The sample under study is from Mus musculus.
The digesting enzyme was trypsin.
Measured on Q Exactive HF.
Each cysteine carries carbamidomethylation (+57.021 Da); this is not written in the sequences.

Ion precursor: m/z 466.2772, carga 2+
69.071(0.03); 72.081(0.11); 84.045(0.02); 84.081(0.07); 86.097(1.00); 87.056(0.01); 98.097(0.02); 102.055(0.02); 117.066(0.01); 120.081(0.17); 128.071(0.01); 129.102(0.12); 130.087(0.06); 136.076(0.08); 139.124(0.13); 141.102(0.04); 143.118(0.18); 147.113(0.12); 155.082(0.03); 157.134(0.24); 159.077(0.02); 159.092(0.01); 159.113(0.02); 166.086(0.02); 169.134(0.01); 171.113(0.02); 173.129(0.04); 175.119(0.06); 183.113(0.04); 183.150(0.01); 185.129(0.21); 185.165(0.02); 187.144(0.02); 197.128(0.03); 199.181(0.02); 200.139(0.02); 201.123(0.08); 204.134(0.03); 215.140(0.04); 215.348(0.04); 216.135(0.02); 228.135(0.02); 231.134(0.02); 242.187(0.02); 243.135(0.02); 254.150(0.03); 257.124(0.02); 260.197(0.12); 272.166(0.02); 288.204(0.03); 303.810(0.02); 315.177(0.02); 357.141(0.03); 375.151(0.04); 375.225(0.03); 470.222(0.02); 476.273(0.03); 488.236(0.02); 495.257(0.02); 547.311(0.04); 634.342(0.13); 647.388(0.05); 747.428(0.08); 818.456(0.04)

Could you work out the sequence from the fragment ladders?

The precursor m/z of 466.2772 at charge 2+ translates to a neutral mass of 930.540 Da.

From the C-terminus, the y series, with water plus one proton (19.018) as its origin:
y1 147.113: +128.095 = K
y2 260.197: +113.084 = L/I
y3 375.225: +115.028 = D
y4 476.273: +101.048 = T
y5 547.311: +71.038 = A
y6 634.342: +87.031 = S
y7 747.428: +113.086 = L/I
y8 818.456: +71.028 = A
MH+ minus the last y ion: 113.09 = L/I

The sequence assigned to this spectrum is IALSATDLK, and its computed mass is 930.539 Da. The ladders do not distinguish L from I.

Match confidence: secure
Peaks accounted for: 86.10 is imm(L/I) | 157.13 is a2 | 185.13 is b2 | 634.34 is y6 | 129.10 is y1-H2O | 260.20 is y2 | 147.11 is y1 | 201.12 is int LS | 747.43 is y7 | 84.08 is imm(K-NH3) | 130.09 is y1-NH3 | 818.46 is y8 | 547.31 is y5 | 173.13 is int LS-CO | 375.15 is int SATD | 183.11 is int LS-H2O | 476.27 is y4 | 375.23 is y3 | 159.08 is int SA | 242.19 is y2-H2O